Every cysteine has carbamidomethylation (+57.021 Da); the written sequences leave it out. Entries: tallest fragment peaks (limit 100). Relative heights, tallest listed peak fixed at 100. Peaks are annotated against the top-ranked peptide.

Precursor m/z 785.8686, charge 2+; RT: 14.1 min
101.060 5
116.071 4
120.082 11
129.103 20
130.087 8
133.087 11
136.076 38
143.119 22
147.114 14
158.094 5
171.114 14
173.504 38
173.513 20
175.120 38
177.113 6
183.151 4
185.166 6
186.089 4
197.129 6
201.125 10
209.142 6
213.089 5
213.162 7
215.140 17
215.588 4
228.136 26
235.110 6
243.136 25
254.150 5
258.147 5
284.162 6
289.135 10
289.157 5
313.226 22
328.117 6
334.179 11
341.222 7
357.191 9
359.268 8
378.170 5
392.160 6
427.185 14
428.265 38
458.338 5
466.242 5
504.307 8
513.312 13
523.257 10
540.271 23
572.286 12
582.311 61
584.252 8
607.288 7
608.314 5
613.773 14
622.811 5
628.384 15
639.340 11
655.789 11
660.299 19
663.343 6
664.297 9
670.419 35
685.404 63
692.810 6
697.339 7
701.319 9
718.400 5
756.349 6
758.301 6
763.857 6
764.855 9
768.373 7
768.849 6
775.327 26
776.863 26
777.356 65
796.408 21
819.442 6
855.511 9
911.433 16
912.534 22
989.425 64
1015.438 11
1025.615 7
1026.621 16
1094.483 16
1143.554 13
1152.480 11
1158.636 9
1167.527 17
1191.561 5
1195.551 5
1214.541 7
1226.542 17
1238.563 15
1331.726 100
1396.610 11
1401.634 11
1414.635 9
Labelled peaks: y1 +R = 175.12, y4 +YIM = 582.31, y5 +D = 697.34, y6 +V = 796.41, y7 +D = 911.43, y10 +STD = 1214.54, y12 +AE = 1414.64, b3 +RAE = 357.19, b6 +STD = 660.30, b7 +D = 775.33, b9 +VD = 989.43, b10 +Y = 1152.48, b12 +IM = 1396.61, y1-NH3 = 158.09, y2-NH3 = 289.14, b7-NH3 = 758.30, prec-H2O(2+) = 776.86, prec-NH3(2+) = 777.36, internal VDY = 378.17, Y immonium = 136.08
Suggested sequence: RAESTDDVDYIMR (almost certain)
PTMs: none
Precursor mass error: +8.5 ppm
Share of listed intensity explained: 31%
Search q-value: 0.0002
Protein: Carbamoyl phosphate synthase arginine-specific large chain (CPA2, P03965)
Position in protein: 1048-1060
Neutral mass: 1569.723 Da
Order taken from the database: A2-E3, S4-D6, I11-M12

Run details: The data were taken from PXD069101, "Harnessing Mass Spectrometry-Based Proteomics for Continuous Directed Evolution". The sample is from Saccharomyces cerevisiae. Conditions of this sample: method: nano C18 LC, Orbitrap Fusion DDA, label-free. The enzyme used for digestion was trypsin. These are HCD spectra.